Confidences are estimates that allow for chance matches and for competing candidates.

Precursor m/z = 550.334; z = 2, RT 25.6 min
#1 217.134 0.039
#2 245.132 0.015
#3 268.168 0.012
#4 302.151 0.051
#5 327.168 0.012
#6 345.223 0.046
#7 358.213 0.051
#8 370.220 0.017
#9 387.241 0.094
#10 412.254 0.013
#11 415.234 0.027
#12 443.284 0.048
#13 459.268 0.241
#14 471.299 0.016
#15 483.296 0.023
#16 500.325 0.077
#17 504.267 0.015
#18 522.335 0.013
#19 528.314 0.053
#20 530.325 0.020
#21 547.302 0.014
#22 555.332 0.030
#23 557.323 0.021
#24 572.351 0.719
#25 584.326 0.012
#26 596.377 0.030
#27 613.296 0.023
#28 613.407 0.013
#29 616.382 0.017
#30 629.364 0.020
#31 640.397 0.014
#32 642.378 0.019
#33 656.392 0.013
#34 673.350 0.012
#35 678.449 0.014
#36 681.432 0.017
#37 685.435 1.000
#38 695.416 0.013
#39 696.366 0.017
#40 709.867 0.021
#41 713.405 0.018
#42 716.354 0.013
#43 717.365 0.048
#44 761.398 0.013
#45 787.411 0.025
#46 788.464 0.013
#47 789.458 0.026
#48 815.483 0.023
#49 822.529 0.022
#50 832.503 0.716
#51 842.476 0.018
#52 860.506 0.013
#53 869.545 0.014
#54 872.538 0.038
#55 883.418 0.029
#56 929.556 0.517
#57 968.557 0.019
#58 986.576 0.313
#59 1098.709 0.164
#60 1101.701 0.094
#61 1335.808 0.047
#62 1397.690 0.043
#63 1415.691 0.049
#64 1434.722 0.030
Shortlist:
* LGPFLLNAVR | almost certain
Elemental formula: C52H86N14O12; Explained intensity: 76%; Cleavages seen: 7 of 9; Organism: Mus musculus
Annotation:
m/z 685.435: y(6)
m/z 572.351: y(5)
m/z 832.503: y(7)
m/z 929.556: y(8)
m/z 986.576: y(9)
m/z 459.268: y(4)
m/z 387.241: a(4)
m/z 500.325: a(5)
m/z 528.314: b(5)
m/z 302.151: GPF internal
m/z 358.213: PFL internal
m/z 345.223: y(3)
m/z 415.234: b(4)
m/z 815.483: y(7)-NH3
m/z 471.299: PFLL internal
m/z 412.254: LLNA internal
m/z 268.168: b(3)

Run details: Sample: Mus musculus. Peptides were generated by digestion with trypsin. The instrument used was timsTOF Pro.